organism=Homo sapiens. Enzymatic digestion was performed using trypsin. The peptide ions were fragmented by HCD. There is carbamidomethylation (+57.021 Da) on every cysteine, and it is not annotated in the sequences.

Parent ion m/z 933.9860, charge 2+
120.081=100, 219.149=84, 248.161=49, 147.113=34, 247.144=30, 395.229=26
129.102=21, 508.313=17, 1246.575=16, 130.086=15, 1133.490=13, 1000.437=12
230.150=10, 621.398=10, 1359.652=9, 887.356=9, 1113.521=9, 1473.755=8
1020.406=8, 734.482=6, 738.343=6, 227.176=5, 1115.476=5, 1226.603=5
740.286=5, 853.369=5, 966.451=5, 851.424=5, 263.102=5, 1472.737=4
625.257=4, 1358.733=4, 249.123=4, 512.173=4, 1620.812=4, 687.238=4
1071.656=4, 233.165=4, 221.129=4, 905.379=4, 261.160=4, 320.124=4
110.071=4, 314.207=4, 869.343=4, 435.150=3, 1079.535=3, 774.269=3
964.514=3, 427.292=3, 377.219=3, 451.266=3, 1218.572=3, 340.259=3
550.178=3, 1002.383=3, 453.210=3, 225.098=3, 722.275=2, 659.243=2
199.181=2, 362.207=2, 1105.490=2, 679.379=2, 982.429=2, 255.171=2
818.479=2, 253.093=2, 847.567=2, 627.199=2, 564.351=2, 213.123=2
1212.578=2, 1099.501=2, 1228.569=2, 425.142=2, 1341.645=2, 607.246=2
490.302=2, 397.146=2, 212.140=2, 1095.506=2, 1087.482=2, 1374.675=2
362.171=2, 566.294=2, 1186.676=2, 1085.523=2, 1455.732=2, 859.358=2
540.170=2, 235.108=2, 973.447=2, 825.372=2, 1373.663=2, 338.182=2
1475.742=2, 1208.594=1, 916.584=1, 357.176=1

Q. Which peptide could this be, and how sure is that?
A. FVFDGDDHSLIILFTK
Confidence in the match: 99%

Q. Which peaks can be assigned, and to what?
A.
147.113	y1
248.161	y2
395.229	y3
508.313	y4
621.398	y5
734.482	y6
847.567	y7
1071.656	y9
1186.676	y10
1358.733	y12
1473.755	y13
247.144	b2
1020.406	b9
1133.490	b10
1246.575	b11
1359.652	b12
1472.737	b13
129.102	y1-H2O
130.086	y1-NH3
230.150	y2-H2O
377.219	y3-H2O
490.302	y4-H2O
916.584	y8-H2O
1115.476	b10-H2O
1228.569	b11-H2O
1341.645	b12-H2O
219.149	a2
1105.490	a10
1218.572	a11
199.181	internal LI-CO
221.129	internal FT-CO
225.098	internal HS
227.176	internal LI
233.165	internal LF-CO
235.108	internal FD-CO
249.123	internal FT
253.093	internal DH
261.160	internal LF
263.102	internal FD
314.207	internal SLI
320.124	internal FDG
338.182	internal HSL
340.259	internal LII
362.171	internal VFD
362.207	internal LFT
425.142	internal GDDH
427.292	internal SLII
435.150	internal FDGD
451.266	internal HSLI
453.210	internal DHSL
110.071	Imm-H
120.081	Imm-F